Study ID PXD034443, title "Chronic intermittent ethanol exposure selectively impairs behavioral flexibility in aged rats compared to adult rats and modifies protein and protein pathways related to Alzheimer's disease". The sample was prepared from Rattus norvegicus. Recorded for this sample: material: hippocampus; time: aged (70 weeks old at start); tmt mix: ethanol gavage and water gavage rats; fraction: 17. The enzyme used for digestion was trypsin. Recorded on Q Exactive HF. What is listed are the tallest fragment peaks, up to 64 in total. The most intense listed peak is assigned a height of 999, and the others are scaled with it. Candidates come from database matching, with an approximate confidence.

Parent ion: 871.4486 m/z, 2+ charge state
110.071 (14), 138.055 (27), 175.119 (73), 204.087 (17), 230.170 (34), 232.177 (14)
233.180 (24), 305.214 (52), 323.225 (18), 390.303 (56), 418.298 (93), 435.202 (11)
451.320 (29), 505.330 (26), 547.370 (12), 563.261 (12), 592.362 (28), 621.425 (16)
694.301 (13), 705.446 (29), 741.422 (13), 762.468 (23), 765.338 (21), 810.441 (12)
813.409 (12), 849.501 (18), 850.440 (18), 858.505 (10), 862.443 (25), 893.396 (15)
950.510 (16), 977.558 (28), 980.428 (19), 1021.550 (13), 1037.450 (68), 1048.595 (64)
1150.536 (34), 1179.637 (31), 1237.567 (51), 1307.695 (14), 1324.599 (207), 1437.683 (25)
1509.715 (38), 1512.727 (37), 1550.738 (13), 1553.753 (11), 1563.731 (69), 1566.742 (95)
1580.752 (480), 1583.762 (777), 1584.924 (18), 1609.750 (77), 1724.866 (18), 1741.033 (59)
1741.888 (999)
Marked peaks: 175.119 [y1 +R], 435.202 [y3 +ME], 563.261 [y4 +Q], 694.301 [y5 +M], 765.338 [y6 +A], 893.396 [y7 +Q], 980.428 [y8 +S], 1037.450 [y9 +G], 1150.536 [y10 +L], 1237.567 [y11 +S], 1324.599 [y12 +S], 418.298 [b1 +[+304.2071]-I], 505.330 [b2 +S], 592.362 [b3 +S], 705.446 [b4 +L], 762.468 [b5 +G], 849.501 [b6 +S], 977.558 [b7 +Q], 1048.595 [b8 +A], 1179.637 [b9 +M], 1307.695 [b10 +Q], 1550.738 [b12-NH3], 390.303 [a1], 862.443 [p-H2O^2], 1741.888 [p], 305.214 [cleaved tag]
Match: [+304.2071]-ISSLGSQAMQMER (confidence 0.99)
Mods: a TMTpro tag on the N-terminus | Molecular formula: C65[13C]7H125N19[15N]2O24S2 | Calculated monoisotopic mass: 1740.8823 Da | Precursor error: +0.2 ppm | Share of listed intensity explained: 50% | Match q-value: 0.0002 | From protein: Breakpoint cluster region protein (Bcr, F1LXF1) | Taxon: Rattus norvegicus | Measured neutral mass: 1740.883 Da